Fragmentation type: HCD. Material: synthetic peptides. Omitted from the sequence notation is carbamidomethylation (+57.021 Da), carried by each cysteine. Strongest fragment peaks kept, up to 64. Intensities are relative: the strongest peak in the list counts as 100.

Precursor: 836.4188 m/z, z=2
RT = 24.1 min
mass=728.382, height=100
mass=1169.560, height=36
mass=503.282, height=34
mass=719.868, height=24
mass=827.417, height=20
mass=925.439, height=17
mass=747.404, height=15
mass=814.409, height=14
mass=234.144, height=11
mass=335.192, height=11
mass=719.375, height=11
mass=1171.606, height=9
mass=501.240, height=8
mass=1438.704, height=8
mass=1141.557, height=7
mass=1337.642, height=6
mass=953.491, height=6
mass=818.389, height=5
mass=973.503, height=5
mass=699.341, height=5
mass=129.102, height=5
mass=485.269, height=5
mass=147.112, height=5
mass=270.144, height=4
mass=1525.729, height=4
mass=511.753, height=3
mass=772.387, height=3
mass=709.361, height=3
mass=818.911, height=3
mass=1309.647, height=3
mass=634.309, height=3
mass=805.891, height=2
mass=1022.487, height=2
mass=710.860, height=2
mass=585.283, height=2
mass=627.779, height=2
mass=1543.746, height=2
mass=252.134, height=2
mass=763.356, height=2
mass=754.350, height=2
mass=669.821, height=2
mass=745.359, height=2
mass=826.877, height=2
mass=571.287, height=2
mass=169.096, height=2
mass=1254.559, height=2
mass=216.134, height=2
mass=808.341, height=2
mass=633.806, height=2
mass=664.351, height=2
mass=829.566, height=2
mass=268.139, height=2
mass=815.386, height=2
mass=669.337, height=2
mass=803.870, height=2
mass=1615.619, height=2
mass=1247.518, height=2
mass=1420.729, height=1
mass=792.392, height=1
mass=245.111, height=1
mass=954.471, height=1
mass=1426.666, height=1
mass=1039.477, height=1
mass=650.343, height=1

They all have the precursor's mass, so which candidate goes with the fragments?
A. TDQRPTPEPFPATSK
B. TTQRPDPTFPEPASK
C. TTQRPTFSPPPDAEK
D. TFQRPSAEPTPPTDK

Answer A: TDQRPTPEPFPATSK.

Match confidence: very high
Matched peaks:
  147.112 y1
  234.144 y2
  335.192 y3
  503.282 y5
  650.343 y6
  747.404 y7
  973.503 y9
  1171.606 y11
  664.351 y12++
  728.382 y13++
  501.240 b4
  699.341 b6
  925.439 b8
  1022.487 b9
  511.753 b9++
  1169.560 b10
  585.283 b10++
  633.806 b11++
  1337.642 b12
  669.337 b12++
  1438.704 b13
  1525.729 b14
  763.356 b14++
  129.102 y1-H2O
  216.134 y2-H2O
  485.269 y5-H2O
  719.375 y13-H2O++
  719.868 y13-NH3++
  754.350 b14-H2O++
  1141.557 a10
  1309.647 a12
  827.417 precursor-H2O++
  169.096 int PA
  252.134 int PAT-H2O
  270.144 int PAT
  634.309 b11++ 13C